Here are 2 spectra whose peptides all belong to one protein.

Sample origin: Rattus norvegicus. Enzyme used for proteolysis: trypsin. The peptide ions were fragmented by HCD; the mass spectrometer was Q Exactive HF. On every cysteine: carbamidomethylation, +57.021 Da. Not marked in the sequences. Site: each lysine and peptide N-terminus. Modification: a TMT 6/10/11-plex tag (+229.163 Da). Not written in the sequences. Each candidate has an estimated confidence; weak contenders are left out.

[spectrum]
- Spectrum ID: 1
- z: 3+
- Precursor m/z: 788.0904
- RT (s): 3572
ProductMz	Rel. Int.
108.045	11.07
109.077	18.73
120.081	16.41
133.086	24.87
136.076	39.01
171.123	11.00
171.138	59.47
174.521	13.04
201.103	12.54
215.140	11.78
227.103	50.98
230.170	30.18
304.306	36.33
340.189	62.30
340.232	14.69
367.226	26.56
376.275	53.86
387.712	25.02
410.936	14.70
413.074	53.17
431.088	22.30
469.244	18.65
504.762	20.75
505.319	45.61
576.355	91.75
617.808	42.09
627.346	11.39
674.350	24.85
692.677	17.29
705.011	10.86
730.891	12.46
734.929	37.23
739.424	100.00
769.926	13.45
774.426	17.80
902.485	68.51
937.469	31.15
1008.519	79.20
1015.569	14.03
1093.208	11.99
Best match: HPYFYAPELLYYAEK
Chance of being right: 99%
What each peak is: 739.42 [y(4)], 576.36 [y(3)], 1008.52 [b(6)], 902.49 [y(5)], 340.19 [PEL internal], 376.28 [y(1)], 227.10 [PE internal], 505.32 [y(2)], 617.81 [b(8)²⁺], 136.08 [imm Y], 937.47 [b(5)], 230.17 [intact tag], 367.23 [b(1)], 387.71 [b(4)²⁺], 674.35 [b(9)²⁺], 504.76 [b(6)²⁺], 469.24 [b(5)²⁺], 774.43 [b(4)], 120.08 [imm F], 1015.57 [y(6)], 730.89 [b(10)²⁺], 627.35 [b(3)]

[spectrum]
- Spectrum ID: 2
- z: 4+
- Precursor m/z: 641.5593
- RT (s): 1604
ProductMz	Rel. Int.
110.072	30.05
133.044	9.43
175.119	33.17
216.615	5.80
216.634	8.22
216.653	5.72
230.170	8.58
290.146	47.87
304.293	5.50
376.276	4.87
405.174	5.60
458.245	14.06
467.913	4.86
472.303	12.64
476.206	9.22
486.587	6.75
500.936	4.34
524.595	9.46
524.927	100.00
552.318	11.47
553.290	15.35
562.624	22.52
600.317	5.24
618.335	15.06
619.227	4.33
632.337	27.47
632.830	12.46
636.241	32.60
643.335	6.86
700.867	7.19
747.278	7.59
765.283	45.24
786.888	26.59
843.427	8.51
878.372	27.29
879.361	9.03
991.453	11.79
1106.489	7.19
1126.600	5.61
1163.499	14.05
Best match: INKECCHGDLLECADDR
Chance of being right: 99%
What each peak is: 524.93 [b(9)³⁺], 290.15 [y(2)], 765.28 [y(6)], 175.12 [y(1)], 636.24 [y(5)], 110.07 [imm H], 632.34 [b(6)²⁺], 878.37 [y(7)], 786.89 [b(9)²⁺], 562.62 [b(10)³⁺], 1163.50 [y(10)], 472.30 [b(4)²⁺], 991.45 [y(8)], 552.32 [b(5)²⁺], 133.04 [imm C(cam)], 476.21 [y(4)], 230.17 [intact tag], 843.43 [b(10)²⁺], 747.28 [y(6)-H2O], 700.87 [b(7)²⁺], 1106.49 [y(9)], 643.34 [b(12)³⁺], 486.59 [b(8)³⁺], 405.17 [y(3)], 600.32 [b(11)³⁺]

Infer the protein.
Albumin (Alb, P02770).

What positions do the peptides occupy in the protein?
HPYFYAPELLYYAEK (170-184), INKECCHGDLLECADDR (265-281).

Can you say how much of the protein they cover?
Coverage = 32/608 residues = 5%.